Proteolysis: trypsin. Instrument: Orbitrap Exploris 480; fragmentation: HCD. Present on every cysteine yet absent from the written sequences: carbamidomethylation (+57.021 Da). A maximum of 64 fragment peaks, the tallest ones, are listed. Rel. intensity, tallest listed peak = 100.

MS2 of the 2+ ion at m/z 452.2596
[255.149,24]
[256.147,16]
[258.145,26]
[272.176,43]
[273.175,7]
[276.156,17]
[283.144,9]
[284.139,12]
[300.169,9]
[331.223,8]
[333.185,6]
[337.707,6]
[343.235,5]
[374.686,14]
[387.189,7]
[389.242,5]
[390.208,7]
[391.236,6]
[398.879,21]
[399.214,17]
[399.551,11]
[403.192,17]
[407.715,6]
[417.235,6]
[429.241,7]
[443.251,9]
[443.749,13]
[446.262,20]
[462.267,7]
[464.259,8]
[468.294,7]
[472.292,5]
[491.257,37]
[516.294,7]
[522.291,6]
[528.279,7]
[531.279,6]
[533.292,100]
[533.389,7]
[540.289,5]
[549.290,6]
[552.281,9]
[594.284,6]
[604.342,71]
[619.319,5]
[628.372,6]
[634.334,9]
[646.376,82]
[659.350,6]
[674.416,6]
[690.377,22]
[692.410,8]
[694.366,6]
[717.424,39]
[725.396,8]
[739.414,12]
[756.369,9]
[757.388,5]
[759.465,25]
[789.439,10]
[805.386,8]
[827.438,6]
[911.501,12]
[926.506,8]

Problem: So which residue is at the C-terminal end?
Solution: Lysine (K)

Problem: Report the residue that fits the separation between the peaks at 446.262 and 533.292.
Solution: Between the peaks lies a gap of 87.030, matching serine (S), for which the residue mass is 87.032.

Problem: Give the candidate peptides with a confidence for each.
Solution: GSLISGLEK (prob. 0.99)

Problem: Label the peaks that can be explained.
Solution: 258.15 [b3]; 276.16 [y2]; 387.19 [SGLE internal]; 389.24 [y3]; 429.24 [y4-NH3]; 443.25 [p-H2O^2]; 443.75 [p-NH3^2]; 446.26 [y4]; 533.29 [y5]; 628.37 [b7]; 646.38 [y6]; 759.47 [y7]

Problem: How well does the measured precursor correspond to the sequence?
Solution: Error -2.9 ppm vs. calculated m/z 452.2609.

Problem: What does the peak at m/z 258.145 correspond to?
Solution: mz=258.145; ion=b3; description=the first 3 residues (GSL), charge 1+

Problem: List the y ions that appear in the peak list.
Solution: y2, y3, y4, y5, y6 and y7.

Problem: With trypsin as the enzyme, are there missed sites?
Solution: None were missed.